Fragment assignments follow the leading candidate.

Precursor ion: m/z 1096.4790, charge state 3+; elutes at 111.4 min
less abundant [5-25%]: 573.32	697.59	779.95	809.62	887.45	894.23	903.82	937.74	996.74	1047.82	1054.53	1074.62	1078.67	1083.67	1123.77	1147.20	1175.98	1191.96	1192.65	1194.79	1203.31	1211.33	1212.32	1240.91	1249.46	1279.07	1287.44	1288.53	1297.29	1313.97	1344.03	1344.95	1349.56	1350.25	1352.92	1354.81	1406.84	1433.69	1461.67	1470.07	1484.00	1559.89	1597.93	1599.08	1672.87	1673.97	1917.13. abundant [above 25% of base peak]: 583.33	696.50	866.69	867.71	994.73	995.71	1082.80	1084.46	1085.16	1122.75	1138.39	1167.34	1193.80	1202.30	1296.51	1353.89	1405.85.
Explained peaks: 583.33 (y4) | 696.50 (y5 +L) | 809.62 (y6 +I) | 866.69 (y7 +G) | 937.74 (y8 +A) | 994.73 (y9 +G) | 1123.77 (y10 +Q(deam)) | 1194.79 (y11 +A) | 1354.81 (y12 +C(cam)) | 1047.82 (b18(2+)) | 1296.51 (b24(2+)) | 1484.00 (b27(2+) +LC(cam)T) | 779.95 (b14-H2O(2+)) | 1672.87 (b15-NH3) | 1167.34 (b21-H2O(2+)) | 894.23 (b16-H2O(2+) or y24-H2O(3+)) | 697.59 (y5 13C) | 867.71 (y7 13C) | 995.71 (y9 13C) | 1673.97 (b15-NH3 13C)
Ranked matches:
  QGYQLAEDGHTC(cam)TDIDEC(cam)AQ(deam)GAGILC(cam)TFR (moderate)

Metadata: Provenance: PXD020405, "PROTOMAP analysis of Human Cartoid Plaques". Organism: Homo sapiens. Conditions of this sample: material: carotid atherosclerotic plaque tissue; clinical group: carotid atherosclerosis; method: SDS-PAGE in-gel tryptic digest, label-free LC-MS/MS; fraction: gel band 2. Proteins were proteolysed with trypsin. The method of fragmentation was CID. Fragments were measured at unit resolution, so match them within 0.5 m/z.